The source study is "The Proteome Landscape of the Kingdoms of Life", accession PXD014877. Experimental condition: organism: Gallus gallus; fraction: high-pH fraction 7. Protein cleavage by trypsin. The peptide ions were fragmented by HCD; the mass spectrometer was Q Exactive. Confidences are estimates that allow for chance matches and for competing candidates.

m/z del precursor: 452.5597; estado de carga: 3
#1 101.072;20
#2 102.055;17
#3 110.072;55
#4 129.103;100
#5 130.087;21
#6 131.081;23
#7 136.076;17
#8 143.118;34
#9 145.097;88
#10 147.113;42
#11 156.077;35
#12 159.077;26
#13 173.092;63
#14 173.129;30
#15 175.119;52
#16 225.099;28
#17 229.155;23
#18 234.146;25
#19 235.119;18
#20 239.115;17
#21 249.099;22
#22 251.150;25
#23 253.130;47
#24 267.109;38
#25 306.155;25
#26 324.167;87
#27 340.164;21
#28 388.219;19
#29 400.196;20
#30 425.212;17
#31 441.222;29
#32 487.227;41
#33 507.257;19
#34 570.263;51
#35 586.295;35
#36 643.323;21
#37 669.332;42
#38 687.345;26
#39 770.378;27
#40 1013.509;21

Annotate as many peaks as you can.
| m/z | ion |
|---|---|
| 175.119 | y1 |
| 441.222 | y3 |
| 570.263 | y4 |
| 669.332 | y5 |
| 770.378 | y6 |
| 400.196 | b3 |
| 487.227 | b4 |
| 586.295 | b5 |
| 687.345 | b6 |
| 102.055 | immonium E |
| 110.072 | immonium H |

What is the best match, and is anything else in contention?
RNESVTVEHER (prob. 99%)

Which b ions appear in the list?
b3, b4, b5 and b6.